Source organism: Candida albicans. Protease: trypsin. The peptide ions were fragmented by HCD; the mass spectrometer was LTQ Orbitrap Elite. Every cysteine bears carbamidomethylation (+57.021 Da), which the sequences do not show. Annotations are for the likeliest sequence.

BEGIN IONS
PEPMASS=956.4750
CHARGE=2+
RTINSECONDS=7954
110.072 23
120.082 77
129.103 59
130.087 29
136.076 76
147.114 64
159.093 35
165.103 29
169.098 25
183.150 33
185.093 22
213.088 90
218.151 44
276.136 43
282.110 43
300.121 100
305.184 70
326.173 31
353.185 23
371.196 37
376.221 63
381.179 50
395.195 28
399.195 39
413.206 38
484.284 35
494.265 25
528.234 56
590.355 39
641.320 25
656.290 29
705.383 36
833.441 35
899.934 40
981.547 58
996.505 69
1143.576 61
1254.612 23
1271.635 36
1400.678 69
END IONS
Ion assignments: 147.114 y1, 218.151 y2, 305.184 y3, 376.221 y4, 590.355 y6, 705.383 y7, 833.441 y8, 996.505 y9, 1143.576 y10, 1271.635 y11, 1400.678 y12, 899.934 y16++, 326.173 b3, 413.206 b4, 641.320 b6, 129.103 y1-H2O, 130.087 y1-NH3, 1254.612 y11-NH3, 395.195 b4-H2O, 494.265 b5-H2O, 183.150 a2, 185.093 internal PD-CO, 213.088 internal PD, 276.136 internal QF, 282.110 internal PDS-H2O, 300.121 internal PDS, 528.234 internal PDSVE, 656.290 internal PDSVEQ, 120.082 imm(F), 136.076 imm(Y)
Sequence: IPDSVEQFYQDTLASAK 0.99
Modified residues: none; Calculated monoisotopic mass: 1910.9262 Da; Precursor error: +4.8 ppm; Intensity explained: 80%; Bonds covered: 14 of 16; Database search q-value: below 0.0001; From protein: Fumarate reductase (OSM2, Q5AKX2); Protein's organism: Candida albicans; Order not shown by the fragments: P2-D3, T12-L13